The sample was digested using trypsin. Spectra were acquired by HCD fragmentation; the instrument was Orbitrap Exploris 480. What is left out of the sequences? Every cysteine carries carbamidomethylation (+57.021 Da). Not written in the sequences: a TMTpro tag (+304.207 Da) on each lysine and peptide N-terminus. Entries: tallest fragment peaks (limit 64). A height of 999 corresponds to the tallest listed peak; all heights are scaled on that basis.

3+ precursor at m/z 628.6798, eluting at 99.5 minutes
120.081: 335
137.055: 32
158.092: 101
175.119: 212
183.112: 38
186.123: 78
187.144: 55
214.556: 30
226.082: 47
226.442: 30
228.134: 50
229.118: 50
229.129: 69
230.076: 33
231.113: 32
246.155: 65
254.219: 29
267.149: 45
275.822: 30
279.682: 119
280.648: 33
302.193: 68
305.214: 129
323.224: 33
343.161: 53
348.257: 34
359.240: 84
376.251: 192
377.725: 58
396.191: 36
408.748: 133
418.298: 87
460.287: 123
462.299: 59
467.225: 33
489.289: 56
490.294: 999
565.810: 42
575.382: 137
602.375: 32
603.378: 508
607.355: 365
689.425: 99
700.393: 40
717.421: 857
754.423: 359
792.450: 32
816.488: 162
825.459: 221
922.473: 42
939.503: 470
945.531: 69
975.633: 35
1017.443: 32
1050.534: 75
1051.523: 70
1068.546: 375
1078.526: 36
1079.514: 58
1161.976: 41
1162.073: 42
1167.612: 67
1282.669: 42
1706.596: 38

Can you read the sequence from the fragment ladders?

The precursor ion at m/z 628.6798 carries charge 3+, so its neutral mass is 1883.018 Da.

With water plus a proton (19.018) as the starting point, the y ladder from the C-terminus reads:
y1 175.119: +156.101 = R
y2 246.155: +71.036 = A
y3 359.240: +113.085 = L/I
y4 460.287: +101.047 = T
y5 607.355: +147.068 = F
y6 754.423: +147.068 = F
y7 825.459: +71.036 = A
y8 939.503: +114.044 = N
y9 1068.546: +129.043 = E
y10 1167.612: +99.066 = V
End of the y ladder to MH+: 716.41 = a gap that this step does not resolve

Start at 1.007 (a proton) and follow the b series from the N-terminus:
b1 376.251: +375.244 = A with the terminal +304.21
b2 490.294: +114.043 = N
b3 603.378: +113.084 = L/I
b4 717.421: +114.043 = N
b5 816.488: +99.067 = V
b6 945.531: +129.043 = E

Spectrum assigned to ANINVENAFFTLAR (calc. 1883.023 Da). The mass differences alone cannot distinguish L from I.

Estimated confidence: 0.99
Peak identities: 490.294 (b2); 717.421 (b4); 603.378 (b3); 939.503 (y8); 1068.546 (y9); 607.355 (y5); 754.423 (y6); 120.081 (imm(F)); 825.459 (y7); 175.119 (y1); 376.251 (b1); 816.488 (b5); 575.382 (a3); 305.214 (tag ion); 460.287 (y4); 158.092 (y1-17); 689.425 (a4); 359.240 (y3); 1050.534 (y9-18); 1051.523 (y9-17); 945.531 (b6); 229.129 (y2-17); 1167.612 (y10); 246.155 (y2); 462.299 (a2); 343.161 (internal NVE); 228.134 (internal NI); 229.118 (internal VE); 922.473 (y8-17); 700.393 (b4-17); 396.191 (internal FFT); 348.257 (a1); 467.225 (internal AFFT)